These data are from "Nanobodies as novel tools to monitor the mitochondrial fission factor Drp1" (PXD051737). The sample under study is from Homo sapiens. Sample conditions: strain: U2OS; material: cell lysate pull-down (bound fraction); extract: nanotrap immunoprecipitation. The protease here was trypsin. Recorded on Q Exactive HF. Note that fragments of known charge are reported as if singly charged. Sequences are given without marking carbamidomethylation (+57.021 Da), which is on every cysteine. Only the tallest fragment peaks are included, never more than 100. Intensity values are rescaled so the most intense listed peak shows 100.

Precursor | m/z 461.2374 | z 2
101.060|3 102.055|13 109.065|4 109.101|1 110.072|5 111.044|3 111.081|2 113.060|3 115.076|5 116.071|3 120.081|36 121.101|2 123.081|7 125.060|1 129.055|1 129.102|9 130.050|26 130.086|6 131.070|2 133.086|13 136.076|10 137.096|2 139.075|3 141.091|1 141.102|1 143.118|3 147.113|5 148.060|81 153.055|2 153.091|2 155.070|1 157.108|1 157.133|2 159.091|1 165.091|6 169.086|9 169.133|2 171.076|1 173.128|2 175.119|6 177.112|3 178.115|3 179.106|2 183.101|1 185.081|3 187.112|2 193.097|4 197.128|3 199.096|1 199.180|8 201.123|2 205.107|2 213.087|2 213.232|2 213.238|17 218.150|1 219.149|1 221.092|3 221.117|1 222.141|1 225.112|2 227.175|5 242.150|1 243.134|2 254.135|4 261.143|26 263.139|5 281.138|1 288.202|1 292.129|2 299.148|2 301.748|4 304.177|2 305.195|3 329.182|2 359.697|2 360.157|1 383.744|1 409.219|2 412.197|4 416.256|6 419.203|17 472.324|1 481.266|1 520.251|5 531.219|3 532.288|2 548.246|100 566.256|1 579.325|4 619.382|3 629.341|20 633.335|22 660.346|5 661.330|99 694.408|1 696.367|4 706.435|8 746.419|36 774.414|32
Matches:
1) RFDEILE (prob. 95%)
Modifications: none; Elemental formula: C41H64N10O14; Precursor error: -0.1 ppm; Explained intensity: 65%; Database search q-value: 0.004; Observed mass: 920.460 Da; Cleavage: one end was not made by the enzyme; Residues whose order the peaks leave open: R1-F2
Marked peaks:
b4	548.246
b5	661.330
y1	148.060
immonium F	120.081
a6	746.419
b6	774.414
y2	261.143
y1-H2O	130.050
a5	633.335
b3	419.203
immonium E	102.055
internal IL-CO	199.180
a4	520.251
internal IL	227.175
b4-NH3	531.219
b2	304.177
y2-H2O	243.134